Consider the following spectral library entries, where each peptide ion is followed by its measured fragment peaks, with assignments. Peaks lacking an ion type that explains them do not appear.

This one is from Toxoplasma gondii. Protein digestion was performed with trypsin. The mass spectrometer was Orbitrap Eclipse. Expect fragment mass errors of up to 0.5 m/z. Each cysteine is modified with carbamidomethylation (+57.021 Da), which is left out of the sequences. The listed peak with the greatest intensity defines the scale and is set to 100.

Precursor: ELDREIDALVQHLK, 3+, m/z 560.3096
(942.5, 62) b8;
(924.6, 38) b8-H2O;
(871.5, 45) b7;
(853.5, 32) b7-H2O;
(737.5, 24) y6;
(719.1, 48) y12++;
(624.5, 100) y5;
(554.4, 24) p-H2O+++;
(525.3, 37) y4;
(508.4, 29) y4-NH3;
(507.4, 24) y4-H2O;
(497.3, 22) b4-NH3;
(397.3, 32) y3;
(312.8, 29) y5++;
(215.2, 24) a2;
(147.1, 26) y1;
(129.1, 31) y1-H2O;
(110.0, 23) imm. H
Match confidence: firm, 99%